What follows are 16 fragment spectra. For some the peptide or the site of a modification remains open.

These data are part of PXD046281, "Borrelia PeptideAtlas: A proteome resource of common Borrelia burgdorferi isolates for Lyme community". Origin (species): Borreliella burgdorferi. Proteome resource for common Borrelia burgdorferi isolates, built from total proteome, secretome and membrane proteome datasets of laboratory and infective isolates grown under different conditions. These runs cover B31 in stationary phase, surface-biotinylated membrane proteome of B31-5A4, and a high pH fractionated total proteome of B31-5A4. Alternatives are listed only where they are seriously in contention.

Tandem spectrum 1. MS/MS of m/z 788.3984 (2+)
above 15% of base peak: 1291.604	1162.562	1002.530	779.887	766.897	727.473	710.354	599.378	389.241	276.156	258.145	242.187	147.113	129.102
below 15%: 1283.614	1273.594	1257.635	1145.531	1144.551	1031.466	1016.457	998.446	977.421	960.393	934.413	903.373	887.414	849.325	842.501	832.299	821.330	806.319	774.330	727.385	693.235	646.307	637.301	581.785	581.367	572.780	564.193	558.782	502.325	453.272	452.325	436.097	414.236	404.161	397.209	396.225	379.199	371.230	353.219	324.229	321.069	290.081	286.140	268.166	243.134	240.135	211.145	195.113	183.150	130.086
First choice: (+42.01)-LKEC(+57.02)C(+57.02)DKPLLEK at M+1
Estimated probability: 99%
Close rivals: none
Ions assigned: {"129.102": "y1-H2O+", "130.086": "y1-NH3+", "147.113": "y1+", "183.150": "internal PL-CO", "211.145": "internal PL", "243.134": "internal LE", "258.145": "y2-H2O+", "276.156": "y2+", "290.081": "internal EC(+57.02)", "321.069": "internal C(+57.02)C(+57.02)", "324.229": "internal PLL", "371.230": "y3-H2O+", "389.241": "y3+", "404.161": "internal C(+57.02)DK", "436.097": "internal C(+57.02)C(+57.02)D", "452.325": "internal KPLL", "453.272": "internal PLLE", "502.325": "y4+", "564.193": "internal C(+57.02)C(+57.02)DK", "572.780": "y9-H2O++", "581.367": "y5-H2O+", "581.785": "y9++", "599.378": "y5+", "637.301": "y10-H2O++", "646.307": "y10++", "710.354": "y11++", "727.473": "y6+", "842.501": "y7+", "1002.530": "y8+", "1144.551": "y9-H2O+", "1145.531": "y9-NH3+", "1162.562": "y9+", "1273.594": "y10-H2O+", "1291.604": "y10+"}

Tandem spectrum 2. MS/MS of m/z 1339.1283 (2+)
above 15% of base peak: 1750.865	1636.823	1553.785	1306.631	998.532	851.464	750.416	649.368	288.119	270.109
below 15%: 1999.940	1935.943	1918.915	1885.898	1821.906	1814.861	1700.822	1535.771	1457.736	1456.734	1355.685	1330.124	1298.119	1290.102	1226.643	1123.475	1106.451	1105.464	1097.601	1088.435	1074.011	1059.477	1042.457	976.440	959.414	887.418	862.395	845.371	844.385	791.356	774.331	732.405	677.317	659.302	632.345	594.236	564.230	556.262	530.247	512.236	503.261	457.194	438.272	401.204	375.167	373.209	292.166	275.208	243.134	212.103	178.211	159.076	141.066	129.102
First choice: GTEIEFNANM(+15.99)PTEEVFTTPNYKK at M+1
Estimated probability: 99%
Close rivals: none
Ions assigned: {"129.102": "y1-H2O+", "141.066": "b2-H2O+", "159.076": "b2+", "212.103": "internal PN", "243.134": "internal EI", "270.109": "b3-H2O+", "275.208": "y2+", "288.119": "b3+", "292.166": "internal YK", "373.209": "a4+", "375.167": "internal PNY", "401.204": "b4+", "438.272": "y3+", "457.194": "internal PTEE", "503.261": "internal PNYK", "512.236": "b5-H2O+", "530.247": "b5+", "556.262": "internal PTEEV", "632.345": "y5-NH3+", "649.368": "y5+", "659.302": "b6-H2O+", "677.317": "b6+", "732.405": "y6-H2O+", "750.416": "y6+", "774.331": "b7-NH3+", "791.356": "b7+", "844.385": "b8-H2O+", "845.371": "b8-NH3+", "851.464": "y7+", "862.395": "b8+", "959.414": "b9-NH3+", "976.440": "b9+", "998.532": "y8+", "1059.477": "b10-CH4SO+", "1074.011": "y18++", "1097.601": "y9+", "1105.464": "b10-H2O+", "1106.451": "b10-NH3+", "1123.475": "b10+", "1226.643": "y10+", "1306.631": "precursor-CH4SO++", "1330.124": "precursor-NH3++", "1355.685": "y11+", "1456.734": "y12+", "1457.736": "y12+ M+1", "1535.771": "y13-H2O+", "1553.785": "y13+", "1636.823": "y14-CH4SO+", "1700.822": "y14+", "1750.865": "y15-CH4SO+", "1814.861": "y15+", "1821.906": "y16-CH4SO+", "1885.898": "y16+", "1935.943": "y17-CH4SO+", "1999.940": "y17+"}

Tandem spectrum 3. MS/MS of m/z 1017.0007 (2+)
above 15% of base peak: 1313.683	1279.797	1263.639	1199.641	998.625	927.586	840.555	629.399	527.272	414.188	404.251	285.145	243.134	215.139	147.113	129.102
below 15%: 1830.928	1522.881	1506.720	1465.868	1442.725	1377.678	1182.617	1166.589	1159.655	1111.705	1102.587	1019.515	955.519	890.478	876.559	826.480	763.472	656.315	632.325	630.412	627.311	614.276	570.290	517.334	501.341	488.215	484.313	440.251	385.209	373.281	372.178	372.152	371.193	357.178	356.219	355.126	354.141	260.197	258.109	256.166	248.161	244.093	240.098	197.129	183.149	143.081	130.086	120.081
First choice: (+42.01)-EIELENPFENM(+15.99)GAQLLK
Estimated probability: 99%
Close rivals: none
Ions assigned: {"120.081": "Imm-F", "129.102": "y1-H2O+", "130.086": "y1-NH3+", "147.113": "y1+", "260.197": "y2+", "285.145": "b2+", "356.219": "internal IEL", "357.178": "internal LEN", "372.178": "internal ELE", "373.281": "y3+", "414.188": "b3+", "484.313": "y4-NH3+", "488.215": "internal ENPF", "501.341": "y4+", "527.272": "b4+", "629.399": "y6+", "630.412": "y6+ M+1", "632.325": "y11++", "656.315": "b5+", "826.480": "y8-CH4SO+", "890.478": "y8+", "955.519": "y9-CH4SO+", "1019.515": "y9+", "1102.587": "y10-CH4SO+", "1166.589": "y10+", "1199.641": "y11-CH4SO+", "1263.639": "y11+", "1313.683": "y12-CH4SO+", "1377.678": "y12+", "1442.725": "y13-CH4SO+", "1506.720": "y13+"}

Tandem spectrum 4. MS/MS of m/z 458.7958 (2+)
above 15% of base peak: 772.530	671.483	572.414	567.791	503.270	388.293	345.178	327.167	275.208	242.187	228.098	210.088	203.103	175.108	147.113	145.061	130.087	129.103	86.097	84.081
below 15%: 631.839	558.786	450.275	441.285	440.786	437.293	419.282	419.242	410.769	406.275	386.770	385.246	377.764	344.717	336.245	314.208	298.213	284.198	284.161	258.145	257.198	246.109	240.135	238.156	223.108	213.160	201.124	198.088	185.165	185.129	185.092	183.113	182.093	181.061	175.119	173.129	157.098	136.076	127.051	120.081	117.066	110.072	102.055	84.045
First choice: (+42.01)-TTVIAIKK at M+1
Estimated probability: 90%
Close rivals: none
Ions assigned: {"84.081": "Imm-K-NH3", "86.097": "Imm-L/I", "129.103": "y1-H2O+", "130.087": "y1-NH3+", "147.113": "y1+", "257.198": "y2-H2O+", "275.208": "y2+", "284.198": "internal VIA", "298.213": "internal IAI", "314.208": "internal TVI", "336.245": "y6++", "377.764": "y7-H2O++", "385.246": "b7++", "386.770": "y7++", "388.293": "y3+", "572.414": "y5+", "671.483": "y6+", "772.530": "y7+"}

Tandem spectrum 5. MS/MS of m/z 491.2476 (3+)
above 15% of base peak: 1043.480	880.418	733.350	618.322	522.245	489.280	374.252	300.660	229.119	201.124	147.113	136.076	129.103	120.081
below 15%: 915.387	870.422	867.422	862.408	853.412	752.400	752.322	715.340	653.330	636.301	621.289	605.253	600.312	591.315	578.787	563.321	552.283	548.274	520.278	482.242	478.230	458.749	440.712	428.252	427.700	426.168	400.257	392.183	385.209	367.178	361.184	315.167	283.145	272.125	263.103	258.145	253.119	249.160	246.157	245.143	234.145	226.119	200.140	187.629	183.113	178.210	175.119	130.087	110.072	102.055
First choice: AKDIYFN(+0.98)EDARK at M+1
Estimated probability: 99%
Close rivals: none
Ions assigned: {"102.055": "Imm-E", "120.081": "Imm-F", "129.103": "y1-H2O+", "130.087": "y1-NH3+", "136.076": "Imm-Y", "147.113": "y1+", "183.113": "b2-NH3+", "187.629": "y3++", "200.140": "b2+", "201.124": "internal DI-CO", "229.119": "internal DI", "245.143": "y4++", "263.103": "internal FN(+0.98)", "300.660": "y5-H2O++", "315.167": "b3+", "361.184": "b6-NH3++", "367.178": "y6++", "374.252": "y3+", "392.183": "internal DIY", "400.257": "a4+", "426.168": "internal YFN(+0.98)", "428.252": "b4+", "440.712": "y7++", "489.280": "y4+", "520.278": "internal KDIY", "522.245": "y8++", "563.321": "a5+", "578.787": "y9++", "591.315": "b5+", "600.312": "y5-H2O+", "618.322": "y5+", "636.301": "y10++", "715.340": "y6-H2O+", "733.350": "y6+", "853.412": "b7+", "862.408": "y7-H2O+", "880.418": "y7+", "1043.480": "y8+"}

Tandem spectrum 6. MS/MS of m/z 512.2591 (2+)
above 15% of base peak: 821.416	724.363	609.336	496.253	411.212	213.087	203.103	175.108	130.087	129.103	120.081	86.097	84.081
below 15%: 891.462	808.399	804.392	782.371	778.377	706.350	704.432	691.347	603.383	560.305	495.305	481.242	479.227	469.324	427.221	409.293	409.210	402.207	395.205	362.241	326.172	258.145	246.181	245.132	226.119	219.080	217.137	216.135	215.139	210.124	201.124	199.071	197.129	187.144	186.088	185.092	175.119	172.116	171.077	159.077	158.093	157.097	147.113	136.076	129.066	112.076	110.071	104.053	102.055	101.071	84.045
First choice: (+42.01)-EKDLYSAR
Estimated probability: 99%
Close rivals: none
Ions assigned: {"84.045": "Imm-E-H2O", "84.081": "Imm-K-NH3", "86.097": "Imm-L/I", "102.055": "Imm-E", "136.076": "Imm-Y", "158.093": "y1-NH3+", "175.119": "y1+", "479.227": "y4-NH3+", "496.253": "y4+", "609.336": "y5+", "706.350": "y6-H2O+", "724.363": "y6+"}

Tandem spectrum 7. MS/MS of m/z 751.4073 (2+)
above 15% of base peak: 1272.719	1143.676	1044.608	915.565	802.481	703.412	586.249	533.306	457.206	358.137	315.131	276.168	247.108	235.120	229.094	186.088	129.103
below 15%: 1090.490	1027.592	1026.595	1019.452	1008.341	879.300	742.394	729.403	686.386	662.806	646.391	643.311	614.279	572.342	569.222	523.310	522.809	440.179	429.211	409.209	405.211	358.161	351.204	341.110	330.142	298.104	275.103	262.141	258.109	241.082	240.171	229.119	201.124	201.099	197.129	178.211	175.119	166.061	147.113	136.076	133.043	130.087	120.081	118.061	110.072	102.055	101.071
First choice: (+42.01)-GQ(+0.98)EVEIVGIKETR at M+1
Estimated probability: 90%
Close rivals: none
Ions assigned: {"102.055": "Imm-E", "175.119": "y1+", "201.124": "internal EV-CO", "229.119": "internal EV", "276.168": "y2+", "358.161": "internal Q(+0.98)EV", "405.211": "y3+", "522.809": "y9++", "523.310": "y9++ M+1", "533.306": "y4+", "572.342": "y10++", "646.391": "y5+", "686.386": "y6-NH3+", "703.412": "y6+", "742.394": "precursor-NH3++", "802.481": "y7+", "915.565": "y8+", "1026.595": "y9-H2O+", "1027.592": "y9-H2O+ M+1", "1044.608": "y9+", "1143.676": "y10+", "1272.719": "y11+"}

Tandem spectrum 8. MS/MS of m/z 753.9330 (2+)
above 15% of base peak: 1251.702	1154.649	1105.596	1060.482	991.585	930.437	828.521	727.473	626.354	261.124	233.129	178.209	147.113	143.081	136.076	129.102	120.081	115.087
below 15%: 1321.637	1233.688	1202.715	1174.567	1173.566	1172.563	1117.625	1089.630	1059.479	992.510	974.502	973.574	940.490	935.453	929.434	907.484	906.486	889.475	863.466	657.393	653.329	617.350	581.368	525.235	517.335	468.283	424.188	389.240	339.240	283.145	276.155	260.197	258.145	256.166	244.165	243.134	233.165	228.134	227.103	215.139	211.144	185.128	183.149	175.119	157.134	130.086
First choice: (+42.01)-VIPYYTPLKEIK at M+1
Estimated probability: 90%
Close rivals: none
Ions assigned: {"129.102": "y1-H2O+", "130.086": "y1-NH3+", "136.076": "Imm-Y", "147.113": "y1+", "183.149": "internal IP-CO", "211.144": "internal IP", "215.139": "internal EI-CO", "233.129": "internal PY-CO", "243.134": "internal EI", "258.145": "internal KE", "260.197": "y2+", "261.124": "internal PY", "339.240": "internal PLK", "389.240": "y3+", "424.188": "internal PYY", "468.283": "internal PLKE", "517.335": "y4+", "525.235": "internal PYYT", "581.368": "internal PLKEI", "617.350": "y10-H2O++", "626.354": "y10++", "727.473": "y6+", "828.521": "y7+", "973.574": "y8-H2O+", "991.585": "y8+", "1089.630": "a9+", "1117.625": "b9+", "1154.649": "y9+", "1233.688": "y10-H2O+", "1251.702": "y10+"}

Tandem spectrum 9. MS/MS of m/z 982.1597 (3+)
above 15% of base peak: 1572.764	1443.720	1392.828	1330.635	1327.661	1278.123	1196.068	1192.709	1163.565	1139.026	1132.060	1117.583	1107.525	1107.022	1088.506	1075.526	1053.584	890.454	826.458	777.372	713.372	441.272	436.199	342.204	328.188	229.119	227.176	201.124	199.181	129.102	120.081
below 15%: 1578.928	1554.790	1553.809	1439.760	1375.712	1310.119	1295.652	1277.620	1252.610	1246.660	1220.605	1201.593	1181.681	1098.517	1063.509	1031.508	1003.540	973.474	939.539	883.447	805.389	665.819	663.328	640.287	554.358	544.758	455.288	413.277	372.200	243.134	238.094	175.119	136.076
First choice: unknown

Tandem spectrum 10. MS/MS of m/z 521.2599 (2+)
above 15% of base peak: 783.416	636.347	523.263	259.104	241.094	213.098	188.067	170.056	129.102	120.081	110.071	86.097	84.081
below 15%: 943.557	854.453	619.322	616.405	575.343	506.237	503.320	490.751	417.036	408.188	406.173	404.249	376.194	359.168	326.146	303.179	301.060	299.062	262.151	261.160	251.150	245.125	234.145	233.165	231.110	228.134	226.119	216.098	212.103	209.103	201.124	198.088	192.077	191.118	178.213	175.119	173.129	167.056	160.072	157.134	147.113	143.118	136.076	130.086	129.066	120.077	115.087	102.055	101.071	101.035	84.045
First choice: (+42.01)-GSAFIFNSR at M+1
Estimated probability: 99%
Close rivals: none
Ions assigned: {"86.097": "Imm-L/I", "120.081": "Imm-F", "175.119": "y1+", "233.165": "internal FI-CO", "245.125": "y2-NH3+", "261.160": "internal FI", "262.151": "y2+", "359.168": "y3-NH3+", "376.194": "y3+", "506.237": "y4-NH3+", "523.263": "y4+", "619.322": "y5-NH3+", "636.347": "y5+", "783.416": "y6+", "854.453": "y7+"}

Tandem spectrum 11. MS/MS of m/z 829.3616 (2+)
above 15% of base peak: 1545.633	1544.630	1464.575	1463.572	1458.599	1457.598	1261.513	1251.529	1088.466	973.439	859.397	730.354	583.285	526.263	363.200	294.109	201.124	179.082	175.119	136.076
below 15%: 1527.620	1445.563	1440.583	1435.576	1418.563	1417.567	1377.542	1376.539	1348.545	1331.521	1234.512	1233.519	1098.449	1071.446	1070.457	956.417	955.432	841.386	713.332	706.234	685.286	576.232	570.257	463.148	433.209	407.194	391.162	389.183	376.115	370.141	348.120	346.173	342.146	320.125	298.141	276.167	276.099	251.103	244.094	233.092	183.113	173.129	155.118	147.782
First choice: none found

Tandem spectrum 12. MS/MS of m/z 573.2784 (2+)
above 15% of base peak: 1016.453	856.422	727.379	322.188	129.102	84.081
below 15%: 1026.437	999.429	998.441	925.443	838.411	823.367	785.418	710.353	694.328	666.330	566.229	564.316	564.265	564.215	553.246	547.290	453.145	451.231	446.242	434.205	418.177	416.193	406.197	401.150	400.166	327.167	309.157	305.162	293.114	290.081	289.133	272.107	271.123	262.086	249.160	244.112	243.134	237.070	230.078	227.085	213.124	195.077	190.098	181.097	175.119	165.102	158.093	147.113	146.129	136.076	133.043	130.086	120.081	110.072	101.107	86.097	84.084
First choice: KC(+57.02)EYIEFR at M+1
Estimated probability: 99%
Close rivals: none
Ions assigned: {"84.081": "Imm-K-NH3", "86.097": "Imm-L/I", "101.107": "a1+", "120.081": "Imm-F", "133.043": "Imm-C(cam)", "136.076": "Imm-Y", "158.093": "y1-NH3+", "175.119": "y1+", "243.134": "internal IE", "262.086": "internal C(+57.02)E-CO", "271.123": "b2-H2O+", "272.107": "b2-NH3+", "289.133": "b2+", "290.081": "internal C(+57.02)E", "293.114": "internal EY", "305.162": "y2-NH3+", "322.188": "y2+", "400.166": "b3-H2O+", "401.150": "b3-NH3+", "406.197": "internal EYI", "418.177": "b3+", "434.205": "y3-NH3+", "451.231": "y3+", "453.145": "internal C(+57.02)EY", "547.290": "y4-NH3+", "564.215": "b4-NH3+", "564.265": "precursor-NH3++", "564.316": "y4+", "566.229": "internal C(+57.02)EYI", "666.330": "a5+", "694.328": "b5+", "710.353": "y5-NH3+", "727.379": "y5+", "823.367": "b6+", "838.411": "y6-H2O+", "856.422": "y6+", "998.441": "y7-H2O+", "999.429": "y7-NH3+", "1016.453": "y7+"}

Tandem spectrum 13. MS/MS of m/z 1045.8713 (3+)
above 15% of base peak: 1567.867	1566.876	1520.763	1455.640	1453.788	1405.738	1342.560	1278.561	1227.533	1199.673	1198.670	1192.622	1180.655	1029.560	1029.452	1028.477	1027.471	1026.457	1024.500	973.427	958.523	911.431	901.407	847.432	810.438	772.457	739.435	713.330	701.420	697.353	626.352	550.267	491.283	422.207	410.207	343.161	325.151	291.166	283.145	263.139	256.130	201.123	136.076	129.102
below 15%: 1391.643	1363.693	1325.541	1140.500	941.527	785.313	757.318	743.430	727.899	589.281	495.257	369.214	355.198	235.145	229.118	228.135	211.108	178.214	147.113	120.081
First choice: none found

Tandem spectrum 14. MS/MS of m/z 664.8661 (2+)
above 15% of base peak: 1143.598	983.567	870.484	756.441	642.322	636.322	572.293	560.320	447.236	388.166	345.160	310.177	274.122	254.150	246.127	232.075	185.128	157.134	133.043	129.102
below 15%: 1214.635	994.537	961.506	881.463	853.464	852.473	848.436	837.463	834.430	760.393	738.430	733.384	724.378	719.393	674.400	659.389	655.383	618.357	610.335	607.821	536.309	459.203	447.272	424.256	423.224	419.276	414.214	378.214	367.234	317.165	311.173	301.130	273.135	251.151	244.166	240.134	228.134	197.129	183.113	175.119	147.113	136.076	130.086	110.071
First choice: IAC(+57.02)INPVLHYK at M+1
Estimated probability: 99%
Close rivals: none
Ions assigned: {"110.071": "Imm-H", "129.102": "y1-H2O+", "130.086": "y1-NH3+", "133.043": "Imm-C(cam)", "136.076": "Imm-Y", "147.113": "y1+", "157.134": "a2+", "185.128": "b2+", "197.129": "internal PV", "228.134": "internal IN", "232.075": "internal AC(+57.02)", "246.127": "internal C(+57.02)I-CO", "251.151": "internal LH", "273.135": "internal HY-CO", "274.122": "internal C(+57.02)I", "301.130": "internal HY", "310.177": "y2+", "311.173": "internal NPV", "317.165": "a3+", "345.160": "b3+", "388.166": "internal C(+57.02)IN", "414.214": "internal LHY", "424.256": "internal INPV", "447.236": "y3+", "447.272": "internal PVLH", "459.203": "internal AC(+57.02)IN", "560.320": "y4+", "607.821": "y10++", "610.335": "internal PVLHY", "659.389": "y5+", "756.441": "y6+", "853.464": "y7-NH3+", "870.484": "y7+", "983.567": "y8+", "1143.598": "y9+", "1214.635": "y10+"}

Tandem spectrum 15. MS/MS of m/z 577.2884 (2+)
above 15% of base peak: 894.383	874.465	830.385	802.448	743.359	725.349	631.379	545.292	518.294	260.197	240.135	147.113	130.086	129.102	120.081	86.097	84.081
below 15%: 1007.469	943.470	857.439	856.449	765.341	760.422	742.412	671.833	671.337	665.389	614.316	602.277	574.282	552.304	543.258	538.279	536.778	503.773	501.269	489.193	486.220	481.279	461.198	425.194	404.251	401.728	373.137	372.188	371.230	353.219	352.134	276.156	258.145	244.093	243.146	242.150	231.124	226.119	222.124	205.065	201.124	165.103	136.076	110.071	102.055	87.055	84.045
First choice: M(+15.99)GFHIYEIK
Estimated probability: 99%
Close rivals: none
Ions assigned: {"84.045": "Imm-E-H2O", "84.081": "Imm-K-NH3", "86.097": "Imm-L/I", "102.055": "Imm-E", "110.071": "Imm-H", "120.081": "Imm-F", "129.102": "y1-H2O+", "130.086": "y1-NH3+", "136.076": "Imm-Y", "147.113": "y1+", "205.065": "b2+", "260.197": "y2+", "352.134": "b3+", "371.230": "y3-H2O+", "401.728": "y6++", "425.194": "b4-CH4SO+", "461.198": "a4+", "489.193": "b4+", "503.773": "y8++", "538.279": "b5-CH4SO+", "543.258": "internal HIYE", "545.292": "precursor-CH4SO++", "552.304": "y4+", "574.282": "a5+", "602.277": "b5+", "665.389": "y5+", "765.341": "b6+", "802.448": "y6+", "830.385": "b7-CH4SO+", "894.383": "b7+", "943.470": "b8-CH4SO+", "1007.469": "b8+"}

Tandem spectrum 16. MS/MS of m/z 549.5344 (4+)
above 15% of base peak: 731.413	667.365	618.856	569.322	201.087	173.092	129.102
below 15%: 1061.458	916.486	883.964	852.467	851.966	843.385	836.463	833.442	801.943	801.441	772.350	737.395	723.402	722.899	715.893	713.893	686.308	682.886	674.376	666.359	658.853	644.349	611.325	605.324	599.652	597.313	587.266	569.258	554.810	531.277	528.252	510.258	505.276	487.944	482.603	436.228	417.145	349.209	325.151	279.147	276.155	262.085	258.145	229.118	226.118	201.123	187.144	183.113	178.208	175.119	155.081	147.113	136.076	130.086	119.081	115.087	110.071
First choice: AEVETGM(+15.99)PQVAYRETITRK
Estimated probability: 99%
Close rivals: none
Ions assigned: {"129.102": "y1-H2O+", "130.086": "y1-NH3+", "136.076": "Imm-Y", "147.113": "y1+", "173.092": "a2+", "201.087": "b2+", "201.123": "internal EV-CO", "226.118": "internal PQ", "229.118": "internal EV", "487.944": "y12+++", "569.258": "b6-H2O+", "569.322": "y9++", "587.266": "b6+", "618.856": "y10++", "674.376": "y11-NH3++", "682.886": "y11++", "722.899": "y12-NH3++", "723.402": "y12-NH3++ M+1", "731.413": "y12++", "801.441": "y14-CH4SO++", "801.943": "y14-CH4SO++ M+1", "833.442": "y14++", "851.966": "y15-CH4SO++", "852.467": "y15-CH4SO++ M+1", "883.964": "y15++"}